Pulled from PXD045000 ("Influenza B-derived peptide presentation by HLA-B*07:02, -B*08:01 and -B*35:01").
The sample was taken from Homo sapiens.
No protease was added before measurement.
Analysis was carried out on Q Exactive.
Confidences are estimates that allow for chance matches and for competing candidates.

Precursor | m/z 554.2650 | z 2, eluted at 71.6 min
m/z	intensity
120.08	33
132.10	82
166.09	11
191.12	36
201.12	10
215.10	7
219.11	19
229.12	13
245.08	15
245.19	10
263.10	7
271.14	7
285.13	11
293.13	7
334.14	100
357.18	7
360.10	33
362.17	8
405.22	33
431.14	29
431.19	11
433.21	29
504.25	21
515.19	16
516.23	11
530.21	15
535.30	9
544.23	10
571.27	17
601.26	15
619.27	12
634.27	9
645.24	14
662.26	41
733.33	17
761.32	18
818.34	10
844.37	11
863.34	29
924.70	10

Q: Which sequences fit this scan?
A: AFDVADEDIL
Confidence: secure

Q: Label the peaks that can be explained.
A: [(334.14, "b3"), (132.10, "y1"), (191.12, "a2"), (120.08, "immonium F"), (360.10, "int. DED"), (431.14, "int. ADED"), (433.21, "b4"), (863.34, "b8"), (504.25, "b5"), (219.11, "b2"), (601.26, "b6-H2O"), (245.08, "int. DE"), (229.12, "int. DI"), (619.27, "b6"), (201.12, "int. DI-CO"), (245.19, "y2"), (362.17, "int. FDV"), (263.10, "int. FD"), (215.10, "int. DV")]

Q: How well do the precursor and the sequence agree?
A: The m/z calculates to 554.2639, so the error is +2.1 ppm.

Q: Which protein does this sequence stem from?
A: Protein phosphatase 1 regulatory subunit 12A (PPP1R12A, O14974), residues 268 to 277.